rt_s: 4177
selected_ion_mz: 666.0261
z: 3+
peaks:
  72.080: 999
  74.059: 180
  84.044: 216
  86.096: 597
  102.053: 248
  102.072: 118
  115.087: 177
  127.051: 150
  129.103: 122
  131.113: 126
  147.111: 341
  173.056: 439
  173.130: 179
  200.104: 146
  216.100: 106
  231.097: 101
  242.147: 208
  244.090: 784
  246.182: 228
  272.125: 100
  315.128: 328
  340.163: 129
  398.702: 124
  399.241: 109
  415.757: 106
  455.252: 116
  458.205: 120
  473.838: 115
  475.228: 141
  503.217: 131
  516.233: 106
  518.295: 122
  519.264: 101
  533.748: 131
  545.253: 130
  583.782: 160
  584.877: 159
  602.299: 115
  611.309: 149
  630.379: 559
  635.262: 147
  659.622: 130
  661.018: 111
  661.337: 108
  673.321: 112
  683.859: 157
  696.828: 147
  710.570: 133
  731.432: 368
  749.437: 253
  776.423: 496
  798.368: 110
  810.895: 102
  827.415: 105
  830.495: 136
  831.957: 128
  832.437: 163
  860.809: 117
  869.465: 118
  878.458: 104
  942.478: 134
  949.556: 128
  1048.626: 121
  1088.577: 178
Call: IQVEHTVTEEVTGLDVVK
Confidence in the match: 0.99
Modifications: none | Formula: C87H146N22O31 | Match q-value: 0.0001 | Protein: Propionyl-CoA carboxylase, biotin carboxylase and biotin-carboxyl carrier subunit (pccA, I3R7G3) | Residues: 292-309 | Protein's organism: Haloferax mediterranei | Residues the ladder does not order: I1-Q2, V3-T8, G13-D15
Peaks accounted for:
m/z 147.111: y1
m/z 74.059: y1^2+
m/z 246.182: y2
m/z 173.130: y3^2+
m/z 630.379: y6
m/z 731.432: y7
m/z 830.495: y8
m/z 415.757: y8^2+
m/z 1088.577: y10
m/z 242.147: b2
m/z 519.264: b9^2+
m/z 583.782: b10^2+
m/z 683.859: b12^2+
m/z 129.103: y1-H2O
m/z 869.465: y16-NH3^2+
m/z 72.080: imm(V)
m/z 84.044: imm(E-H2O)
m/z 86.096: imm(L/I)
m/z 102.053: imm(E)

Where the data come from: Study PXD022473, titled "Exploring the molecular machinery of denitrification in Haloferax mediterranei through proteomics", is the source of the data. The biological source of the sample is Haloferax mediterranei ATCC 33500. Experimental condition: strain: R-4 (ATCC 33500); material: membrane fraction (detergent micelles); genotype: wild type; treatment: anaerobic with 50 mM nitrate (denitrifying); time: 6 days anaerobic incubation; medium: 20% salt water with 0.5% yeast extract; extract: Triton X-100 solubilised membrane proteins; method: reversed-phase peptide LC, positive ESI QTOF, Auto MS/MS. Peptides were generated by digestion with trypsin. The spectra were recorded with CID fragmentation.